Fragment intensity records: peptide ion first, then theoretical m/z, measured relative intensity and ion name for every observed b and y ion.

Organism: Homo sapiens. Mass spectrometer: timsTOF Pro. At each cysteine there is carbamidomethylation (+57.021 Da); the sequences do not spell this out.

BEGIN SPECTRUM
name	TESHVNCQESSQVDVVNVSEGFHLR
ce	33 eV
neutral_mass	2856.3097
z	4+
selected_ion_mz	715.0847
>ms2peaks
(231.098,28%) = b2
(315.180,23%) = y5^2
(414.669,38%) = b7^2
(423.217,14%) = y7^2
(425.262,40%) = y3
(455.188,36%) = b4
(472.751,16%) = y8^2
(478.698,38%) = b8^2
(529.773,26%) = y9^2
(543.219,100%) = b9^2
(554.257,24%) = b5
(572.330,29%) = y4
(579.307,41%) = y10^2
(586.735,32%) = b10^2
(628.841,19%) = y11^2
(629.352,4%) = y5
(668.300,17%) = b6
(686.354,32%) = y12^2
(694.281,21%) = b12^2
(758.394,4%) = y6
(799.918,34%) = y14^2
(828.331,24%) = b7
(845.426,56%) = y7
(886.950,27%) = y16^2
(944.495,26%) = y8
(956.389,9%) = b8
(957.418,15%) = b17^2
(1058.538,28%) = y9
(1157.606,24%) = y10
(1172.464,22%) = b10
(1256.675,20%) = y11
END SPECTRUM

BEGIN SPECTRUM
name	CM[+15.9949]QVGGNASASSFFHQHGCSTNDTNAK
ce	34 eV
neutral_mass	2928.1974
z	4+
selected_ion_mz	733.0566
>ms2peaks
(308.073,47%) = b2
(332.193,68%) = y3
(433.241,18%) = y4
(436.132,64%) = b3
(535.200,100%) = b4
(548.267,16%) = y5
(592.222,35%) = b5
(649.243,19%) = b6
(662.310,31%) = y6
(666.784,29%) = y12^2
(735.313,42%) = y13^2
(763.286,51%) = b7
(763.358,34%) = y7
(799.330,26%) = b15^2
(808.847,27%) = y14^2
(834.323,49%) = b8
(850.390,22%) = y8
(863.359,45%) = b16^2
(882.381,38%) = y15^2
(921.355,53%) = b9
(925.897,70%) = y16^2
(931.888,44%) = b17^2
(969.413,85%) = y17^2
(992.392,14%) = b10
(1004.932,55%) = y18^2
(1010.421,9%) = y9
(1040.415,45%) = b19^2
(1048.448,54%) = y19^2
(1083.967,41%) = y20^2
(1198.009,46%) = y23^2
(1204.501,16%) = y11
(1247.544,59%) = y24^2
(1332.560,36%) = y12
(1469.619,8%) = y13
END SPECTRUM

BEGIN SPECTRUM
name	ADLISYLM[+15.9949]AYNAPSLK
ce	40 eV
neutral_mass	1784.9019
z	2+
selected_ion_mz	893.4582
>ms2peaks
(300.155,100%) = b3
(347.229,31%) = y3
(413.239,44%) = b4
(444.282,93%) = y4
(500.271,29%) = b5
(515.319,17%) = y5
(629.362,36%) = y6
(663.335,27%) = b6
(776.419,15%) = b7
(792.425,44%) = y7
(863.462,60%) = y8
(923.454,19%) = b8
(1010.498,43%) = y9
(1123.582,28%) = y10
(1157.555,40%) = b10
(1286.645,7%) = y11
(1342.635,36%) = b12
(1373.677,41%) = y12
END SPECTRUM

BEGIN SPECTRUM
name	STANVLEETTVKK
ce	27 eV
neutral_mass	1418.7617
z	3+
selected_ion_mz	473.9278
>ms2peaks
(275.208,77%) = y2
(374.167,100%) = b4
(473.235,47%) = b5
(474.274,89%) = y8^2
(475.324,49%) = y4
(576.372,91%) = y5
(616.348,100%) = y11^2
(705.414,62%) = y6
(834.457,89%) = y7
(947.541,85%) = y8
(1046.609,37%) = y9
(1160.652,62%) = y10
END SPECTRUM

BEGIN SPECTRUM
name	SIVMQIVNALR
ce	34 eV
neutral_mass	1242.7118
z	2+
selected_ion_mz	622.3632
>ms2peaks
(431.232,51%) = b4
(572.352,78%) = y5
(685.436,78%) = y6
(813.494,100%) = y7
(944.535,37%) = y8
(1043.603,40%) = y9
END SPECTRUM

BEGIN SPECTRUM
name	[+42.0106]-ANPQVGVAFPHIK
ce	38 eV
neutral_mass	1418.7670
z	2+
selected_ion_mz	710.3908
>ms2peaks
(228.098,28%) = b2
(397.256,100%) = y3
(453.209,73%) = b4
(494.309,83%) = y4
(552.278,45%) = b5
(609.299,60%) = b6
(641.377,90%) = y5
(712.414,50%) = y6
(779.405,28%) = b8
(811.482,55%) = y7
(868.504,100%) = y8
(967.572,62%) = y9
(1192.684,65%) = y11
END SPECTRUM